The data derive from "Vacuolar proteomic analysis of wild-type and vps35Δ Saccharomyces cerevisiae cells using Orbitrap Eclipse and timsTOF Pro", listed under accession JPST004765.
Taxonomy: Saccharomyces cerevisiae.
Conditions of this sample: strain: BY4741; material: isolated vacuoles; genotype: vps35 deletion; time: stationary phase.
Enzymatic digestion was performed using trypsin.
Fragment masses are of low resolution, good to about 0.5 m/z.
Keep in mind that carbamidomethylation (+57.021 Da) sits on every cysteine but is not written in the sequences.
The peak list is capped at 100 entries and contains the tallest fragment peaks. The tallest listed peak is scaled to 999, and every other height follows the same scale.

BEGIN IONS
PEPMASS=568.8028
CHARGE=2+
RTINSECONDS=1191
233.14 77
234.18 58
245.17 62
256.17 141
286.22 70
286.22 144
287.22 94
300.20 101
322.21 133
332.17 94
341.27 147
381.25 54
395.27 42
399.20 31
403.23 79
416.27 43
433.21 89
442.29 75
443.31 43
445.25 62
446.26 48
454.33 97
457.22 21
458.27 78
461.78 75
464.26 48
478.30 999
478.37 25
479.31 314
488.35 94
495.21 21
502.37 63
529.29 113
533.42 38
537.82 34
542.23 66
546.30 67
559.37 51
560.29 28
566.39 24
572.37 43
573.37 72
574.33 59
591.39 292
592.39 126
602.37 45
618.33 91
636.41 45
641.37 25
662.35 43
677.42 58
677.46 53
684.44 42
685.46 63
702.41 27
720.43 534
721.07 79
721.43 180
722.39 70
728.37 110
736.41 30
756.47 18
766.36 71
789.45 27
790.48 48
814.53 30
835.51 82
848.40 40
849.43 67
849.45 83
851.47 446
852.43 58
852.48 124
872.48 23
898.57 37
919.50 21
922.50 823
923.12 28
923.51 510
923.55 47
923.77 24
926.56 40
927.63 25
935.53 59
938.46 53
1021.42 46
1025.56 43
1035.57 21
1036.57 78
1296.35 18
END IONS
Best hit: TLAMEIPFSK, 99%
Mods: none
Chemical formula: C52H85N11O15S
Mass error: -3.2 ppm
Matched intensity: 44%
Taxon: Saccharomyces cerevisiae
Residues whose order the peaks leave open: S9-K10
Fragment ions:
- y2, 234.18
- y3, 381.25
- y4, 478.30
- y5, 591.39
- y6, 720.43
- y7, 851.47
- y8, 922.50
- y8++, 461.78
- y9, 1035.57
- b3, 286.22
- b5, 546.30
- b7, 756.47
- y5-H2O, 573.37
- y6-H2O, 702.41
- b4-H2O, 399.20
- b5-NH3, 529.29
- b6-H2O, 641.37
- y5 M+1, 592.39
- y7 M+1, 852.43